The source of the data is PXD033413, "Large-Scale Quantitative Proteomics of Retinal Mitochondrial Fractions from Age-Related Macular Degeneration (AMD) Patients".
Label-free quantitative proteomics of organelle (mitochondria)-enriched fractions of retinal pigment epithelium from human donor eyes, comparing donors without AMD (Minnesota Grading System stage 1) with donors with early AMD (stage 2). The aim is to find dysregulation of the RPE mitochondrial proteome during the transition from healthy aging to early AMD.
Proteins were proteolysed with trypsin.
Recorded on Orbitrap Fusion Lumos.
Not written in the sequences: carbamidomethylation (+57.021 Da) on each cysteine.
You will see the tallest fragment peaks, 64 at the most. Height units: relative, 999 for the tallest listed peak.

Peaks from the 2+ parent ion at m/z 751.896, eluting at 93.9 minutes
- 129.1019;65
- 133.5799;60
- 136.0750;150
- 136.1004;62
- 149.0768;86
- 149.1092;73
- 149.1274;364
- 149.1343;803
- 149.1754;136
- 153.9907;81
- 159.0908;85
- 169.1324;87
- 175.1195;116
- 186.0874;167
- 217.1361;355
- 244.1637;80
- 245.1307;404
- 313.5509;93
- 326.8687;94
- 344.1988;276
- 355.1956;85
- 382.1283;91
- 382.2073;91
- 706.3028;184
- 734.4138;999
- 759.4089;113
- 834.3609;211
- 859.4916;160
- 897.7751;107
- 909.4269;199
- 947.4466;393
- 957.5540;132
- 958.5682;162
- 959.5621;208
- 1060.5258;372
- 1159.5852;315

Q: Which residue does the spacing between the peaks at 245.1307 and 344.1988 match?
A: The gap comes to 99.0681. The residue that fits is valine (V), residue mass 99.0684.

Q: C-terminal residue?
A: D = aspartate.

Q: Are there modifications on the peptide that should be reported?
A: None to report.

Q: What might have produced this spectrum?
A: MLVVLLQGTREED
Confidence in the match: confident

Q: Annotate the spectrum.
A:
* 217.14 = a2
* 245.13 = b2
* 344.20 = b3
* 706.30 = y6
* 834.36 = y7
* 947.45 = y8
* 1060.53 = y9
* 1159.59 = y10

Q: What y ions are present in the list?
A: y6, y7, y8, y9 and y10.

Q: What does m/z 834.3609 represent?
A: Ion: y7. m/z: 834.3609. Corresponds to the last 7 residues (QGTREED), charge 1+.

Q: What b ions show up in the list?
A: b2 and b3.

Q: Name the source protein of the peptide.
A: Annexin A6 (ANXA6, P08133), residues 157 to 169.